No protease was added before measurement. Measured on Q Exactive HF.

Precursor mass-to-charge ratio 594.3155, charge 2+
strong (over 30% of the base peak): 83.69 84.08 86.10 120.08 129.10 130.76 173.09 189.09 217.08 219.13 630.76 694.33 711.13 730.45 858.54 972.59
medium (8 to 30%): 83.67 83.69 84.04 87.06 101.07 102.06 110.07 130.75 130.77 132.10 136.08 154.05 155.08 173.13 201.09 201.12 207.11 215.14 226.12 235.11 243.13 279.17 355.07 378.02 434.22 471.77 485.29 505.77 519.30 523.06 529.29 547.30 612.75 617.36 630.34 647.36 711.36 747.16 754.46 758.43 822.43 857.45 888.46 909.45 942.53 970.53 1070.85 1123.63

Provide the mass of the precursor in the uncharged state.
Computed: 1186.616 Da. Method: (m/z − 1.00728) × 2.

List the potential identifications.
NRYIM[Oxidation]KSFL
Confidence: confident, 99%

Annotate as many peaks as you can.
84.08: imm(K-NH3), 86.10: imm(L/I), 87.06: a1, 120.08: imm(F), 132.10: y1, 136.08: imm(Y), 279.17: y2, 434.22: b3, 519.30: a4, 529.29: b4-H2O, 547.30: b4, 630.34: b5-CH4SO, 694.33: b5, 758.43: b6-CH4SO, 822.43: b6, 909.45: b7

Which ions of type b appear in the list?
b3, b4, b5, b6 and b7.